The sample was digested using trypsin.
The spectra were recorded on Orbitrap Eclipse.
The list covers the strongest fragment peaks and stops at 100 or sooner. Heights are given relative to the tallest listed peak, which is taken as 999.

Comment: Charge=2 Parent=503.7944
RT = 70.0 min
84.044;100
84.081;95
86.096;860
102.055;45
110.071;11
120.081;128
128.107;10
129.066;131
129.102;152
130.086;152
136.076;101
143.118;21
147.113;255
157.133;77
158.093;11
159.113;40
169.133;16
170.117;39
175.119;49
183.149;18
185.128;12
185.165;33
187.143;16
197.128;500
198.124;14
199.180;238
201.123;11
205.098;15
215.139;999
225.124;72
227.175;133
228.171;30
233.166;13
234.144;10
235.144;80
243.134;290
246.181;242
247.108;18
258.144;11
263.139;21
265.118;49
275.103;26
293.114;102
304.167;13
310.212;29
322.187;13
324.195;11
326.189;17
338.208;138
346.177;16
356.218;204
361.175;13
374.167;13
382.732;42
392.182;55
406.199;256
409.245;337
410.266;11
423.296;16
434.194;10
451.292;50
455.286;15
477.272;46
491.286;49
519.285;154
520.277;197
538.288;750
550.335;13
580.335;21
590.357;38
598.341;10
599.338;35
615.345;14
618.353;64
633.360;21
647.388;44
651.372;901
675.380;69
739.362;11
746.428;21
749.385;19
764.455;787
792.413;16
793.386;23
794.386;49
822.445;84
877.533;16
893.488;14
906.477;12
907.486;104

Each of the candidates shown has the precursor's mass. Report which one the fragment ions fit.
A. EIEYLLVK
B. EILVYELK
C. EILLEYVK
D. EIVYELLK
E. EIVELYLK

C fits best.

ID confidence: 99%
Peak labels:
84.044 imm E-H2O
84.081 imm K-NH3
86.096 imm L/I
102.055 a1
129.102 y1-H2O
130.086 y1-NH3
136.076 imm Y
147.113 y1
199.180 internal-IL-CO
215.139 a2
225.124 b2-H2O
227.175 internal-IL
228.171 y2-H2O
235.144 internal-YV-CO
243.134 b2
246.181 y2
263.139 internal-YV
265.118 internal-EY-CO
275.103 internal-EY-H2O
293.114 internal-EY
326.189 y5^2
338.208 b3-H2O
356.218 b3
382.732 y6^2
392.182 internal-EYV
406.199 internal-LEY
409.245 y3
451.292 b4-H2O
519.285 internal-LLEY
520.277 y4-H2O
538.288 y4
580.335 b5-H2O
598.341 b5
633.360 y5-H2O
651.372 y5
764.455 y6
877.533 y7